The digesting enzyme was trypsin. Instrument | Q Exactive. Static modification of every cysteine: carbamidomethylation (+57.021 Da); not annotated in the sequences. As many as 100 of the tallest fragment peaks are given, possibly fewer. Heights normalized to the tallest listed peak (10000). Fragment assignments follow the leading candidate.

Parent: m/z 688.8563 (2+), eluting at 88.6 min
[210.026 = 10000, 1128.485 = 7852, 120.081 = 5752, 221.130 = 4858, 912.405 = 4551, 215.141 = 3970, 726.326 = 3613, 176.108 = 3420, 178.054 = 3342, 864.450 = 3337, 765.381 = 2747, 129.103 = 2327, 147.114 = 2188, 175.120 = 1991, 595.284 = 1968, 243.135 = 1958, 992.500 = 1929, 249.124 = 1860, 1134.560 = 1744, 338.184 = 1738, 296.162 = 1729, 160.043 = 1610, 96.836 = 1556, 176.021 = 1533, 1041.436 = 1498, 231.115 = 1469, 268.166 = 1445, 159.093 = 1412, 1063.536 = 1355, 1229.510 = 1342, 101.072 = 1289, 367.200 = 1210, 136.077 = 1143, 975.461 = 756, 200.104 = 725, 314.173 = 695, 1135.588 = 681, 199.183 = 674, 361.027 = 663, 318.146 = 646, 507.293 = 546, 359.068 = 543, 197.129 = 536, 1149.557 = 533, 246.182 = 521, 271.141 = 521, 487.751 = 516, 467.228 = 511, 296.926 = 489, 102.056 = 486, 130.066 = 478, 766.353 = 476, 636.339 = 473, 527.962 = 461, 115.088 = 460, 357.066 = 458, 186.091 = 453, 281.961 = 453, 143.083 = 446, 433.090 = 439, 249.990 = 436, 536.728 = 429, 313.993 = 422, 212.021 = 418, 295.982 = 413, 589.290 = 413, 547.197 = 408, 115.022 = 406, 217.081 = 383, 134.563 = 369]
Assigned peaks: 147.114 y1, 246.182 y2, 507.293 y4, 636.339 y5, 765.381 y6, 864.450 y7, 992.500 y8, 1063.536 y9, 243.135 b2, 314.173 b3, 129.103 y1-H2O, 487.751 y8-H2O++, 296.162 b3-H2O, 367.200 b4-H2O, 102.056 a1, 215.141 a2, 271.141 AAQ internal, 101.072 imm(Q), 120.081 imm(F)
Top hit: ELAAQVEENFVK
Assignment confidence: 99%
Lower-ranked matches: n/a
Mods: none
Calculated mass: 1375.6983 Da
Error: -0.2 ppm
Share of listed intensity explained: 31%
Order taken from the database: E1-L2, N9-F10
Looks chimeric with: FTSEWMQEYR, 2+, precursor 688.80. Ions: 175.120 y1, 249.124 b2, 338.184 y2, 467.228 y3, 595.284 y4, 726.326 y5, 912.405 y6, 1128.485 y8